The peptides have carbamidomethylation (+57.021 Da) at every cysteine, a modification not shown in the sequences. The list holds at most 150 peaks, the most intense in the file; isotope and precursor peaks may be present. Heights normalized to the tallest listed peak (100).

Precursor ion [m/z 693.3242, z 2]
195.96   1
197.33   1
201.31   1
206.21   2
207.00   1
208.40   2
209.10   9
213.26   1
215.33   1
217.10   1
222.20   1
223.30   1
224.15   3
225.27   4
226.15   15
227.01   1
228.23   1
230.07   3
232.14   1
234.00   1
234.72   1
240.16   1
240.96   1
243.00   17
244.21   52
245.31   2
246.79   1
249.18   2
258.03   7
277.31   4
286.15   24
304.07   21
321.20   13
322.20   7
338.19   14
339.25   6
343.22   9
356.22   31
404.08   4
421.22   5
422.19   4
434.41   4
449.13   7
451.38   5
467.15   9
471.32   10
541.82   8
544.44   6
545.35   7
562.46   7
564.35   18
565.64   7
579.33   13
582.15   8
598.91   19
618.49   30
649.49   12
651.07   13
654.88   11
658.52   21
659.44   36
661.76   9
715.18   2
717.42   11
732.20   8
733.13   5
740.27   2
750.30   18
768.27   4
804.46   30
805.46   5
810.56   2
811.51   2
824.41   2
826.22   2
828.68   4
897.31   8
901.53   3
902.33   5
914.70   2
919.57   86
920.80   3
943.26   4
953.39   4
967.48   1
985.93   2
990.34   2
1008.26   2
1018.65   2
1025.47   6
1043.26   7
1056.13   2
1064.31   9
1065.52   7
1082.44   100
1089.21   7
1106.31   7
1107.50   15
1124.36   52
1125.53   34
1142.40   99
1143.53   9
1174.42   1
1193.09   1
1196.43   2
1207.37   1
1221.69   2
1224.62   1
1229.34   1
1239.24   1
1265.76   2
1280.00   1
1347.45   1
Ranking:
* (ac)-FNYDSVM(ox)QVPK (prob. 85%)
* another sequence or form (prob. 15%)
Modified residues: acetylation on the N-terminus and oxidation on M7 | Monoisotopic mass: 1384.6333 Da | Precursor error: +0.4 ppm | Explained intensity: 64% | Bonds covered: 9 of 10 | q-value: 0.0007 | Protein match: Large ribosomal subunit protein uL5 (rplE, P12877) | Position in protein: 20-30 | Neutral mass: 1384.634 Da | Residues whose order the peaks leave open: P10-K11
Fragment matches: 226.15 y2-H2O, 244.21 y2, 286.15 b2-H2O, 304.07 b2, 343.22 y3, 449.13 b3-H2O, 467.15 b3, 471.32 y4, 541.82 y9++, 564.35 b4-H2O, 582.15 b4, 598.91 y10++, 618.49 y5, 651.07 b5-H2O, 717.42 y6, 750.30 b6-H2O, 768.27 b6, 804.46 y7, 805.46 y7 iso1, 897.31 b7-H2O, 901.53 y8-H2O, 919.57 y8, 1025.47 b8-H2O, 1043.26 b8, 1082.44 y9, 1124.36 b9-H2O, 1125.53 b9-H2O iso1, 1142.40 b9, 1143.53 b9 iso1

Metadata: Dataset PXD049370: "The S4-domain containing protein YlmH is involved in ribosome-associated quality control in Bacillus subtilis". Organism: Bacillus subtilis subsp. subtilis str. 168. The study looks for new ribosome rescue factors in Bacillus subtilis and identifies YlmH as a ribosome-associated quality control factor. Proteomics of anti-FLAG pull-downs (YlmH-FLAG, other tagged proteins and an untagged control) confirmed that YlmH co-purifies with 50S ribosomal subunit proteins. Recorded for this sample: strain: 168; material: cells; medium: LB; extract: anti-FLAG affinity pull-down, in-gel tryptic digest. The proteins underwent trypsin digestion. The mass spectrometer was Q Exactive Plus. Fragment m/z values are accurate only to about 0.5.